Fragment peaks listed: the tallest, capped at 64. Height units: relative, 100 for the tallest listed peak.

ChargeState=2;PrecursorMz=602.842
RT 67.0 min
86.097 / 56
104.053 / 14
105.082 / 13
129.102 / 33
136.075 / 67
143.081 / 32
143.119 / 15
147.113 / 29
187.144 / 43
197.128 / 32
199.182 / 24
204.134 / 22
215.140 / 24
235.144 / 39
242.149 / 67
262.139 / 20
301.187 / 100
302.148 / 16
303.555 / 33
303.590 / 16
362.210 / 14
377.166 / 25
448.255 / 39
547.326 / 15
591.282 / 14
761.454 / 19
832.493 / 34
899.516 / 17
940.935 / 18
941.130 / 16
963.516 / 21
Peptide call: AAVMATLVFPGK
Match confidence: 99%
Order not shown by the fragments: T6-L7
Peak annotations: 86.097: imm(L/I), 104.053: imm(M), 129.102: y1-H2O, 143.081: b2, 147.113: y1, 187.144: internal TL-CO, 197.128: internal TL-H2O, 204.134: y2, 215.140: internal TL, 242.149: b3, 301.187: y3, 302.148: internal FPG, 448.255: y4, 547.326: y5, 761.454: y7, 832.493: y8

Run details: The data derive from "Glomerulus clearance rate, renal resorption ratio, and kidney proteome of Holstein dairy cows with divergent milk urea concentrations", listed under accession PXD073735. The material is from Bos taurus. The sample: strain: German Holstein; material: kidney cortex and medulla; medium: total mixed ration, 15% crude protein. The sample was digested using trypsin. Instrument used: Q Exactive HF.